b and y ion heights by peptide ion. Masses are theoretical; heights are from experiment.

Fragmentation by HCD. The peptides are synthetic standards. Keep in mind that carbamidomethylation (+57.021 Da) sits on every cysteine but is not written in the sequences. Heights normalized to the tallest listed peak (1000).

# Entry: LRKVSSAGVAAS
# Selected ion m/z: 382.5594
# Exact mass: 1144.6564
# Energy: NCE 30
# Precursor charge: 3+
MZ int ion
106.050 1000 y1
177.087 247 y2
270.192 76 b2
292.698 33 b5++
371.732 71 b7++
398.287 43 b3
400.243 232 b8++
449.777 321 b9++
485.296 78 b10++
497.356 77 b4
584.388 49 b5
742.457 80 b7
799.478 431 b8
898.547 109 b9
969.584 46 b10
//

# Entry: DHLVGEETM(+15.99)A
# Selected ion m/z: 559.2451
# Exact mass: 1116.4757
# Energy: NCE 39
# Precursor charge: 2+
MZ int ion
237.090 189 y2
253.093 1000 b2
338.138 38 y3
366.177 830 b3
441.204 11 b8++
465.246 277 b4
522.267 115 b5
651.310 241 b6
780.352 97 b7
881.400 34 b8
//

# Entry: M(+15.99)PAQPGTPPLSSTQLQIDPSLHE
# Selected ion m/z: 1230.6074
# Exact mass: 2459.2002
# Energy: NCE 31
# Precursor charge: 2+
MZ int ion
245.095 467 b2
285.119 416 y2
316.133 379 b3
398.203 59 y3
444.191 1000 b4
485.235 47 y4
541.244 32 b5
582.288 935 y5
598.265 46 b6
697.315 245 y6
699.313 346 b7
810.399 93 y7
881.455 348 y16++
938.458 88 y8
1009.015 224 y19++
1051.542 71 y9
1179.600 20 y10
1280.648 45 y11
1367.680 48 y12
1454.712 84 y13
1664.849 49 y15
1761.902 308 y16
//

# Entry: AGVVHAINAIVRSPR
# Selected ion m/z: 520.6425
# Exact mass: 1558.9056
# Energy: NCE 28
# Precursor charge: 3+
MZ int ion
129.066 10 b2
175.119 13 y1
228.134 213 b3
272.172 7 y2
327.203 46 b4
359.204 10 y3
381.716 5 b8++
399.751 8 y7++
417.235 6 b9++
456.772 33 y8++
464.262 89 b5
513.314 204 y9++
515.305 31 y4
535.299 41 b6
548.833 654 y10++
614.373 6 y5
617.362 1000 y11++
644.878 6 b13++
648.383 8 b7
666.897 310 y12++
716.431 28 y13++
744.942 17 y14++
833.463 12 b9
//

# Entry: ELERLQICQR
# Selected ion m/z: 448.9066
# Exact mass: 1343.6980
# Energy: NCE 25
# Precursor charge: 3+
MZ int ion
175.119 55 y1
232.108 83 y3++
243.134 21 b2
288.650 91 y4++
303.178 153 y2
352.679 12 y5++
385.214 4 b6++
409.221 21 y6++
463.208 1000 y3
487.272 374 y7++
551.793 822 y8++
576.292 835 y4
608.335 123 y9++
704.351 113 y5
769.420 22 b6
817.435 40 y6
//

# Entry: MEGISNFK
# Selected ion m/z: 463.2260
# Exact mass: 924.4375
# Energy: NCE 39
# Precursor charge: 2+
MZ int ion
147.113 396 y1
261.090 406 b2
294.181 972 y2
318.112 243 b3
408.224 361 y3
495.256 1000 y4
608.340 106 y5
665.362 664 y6
794.404 276 y7
//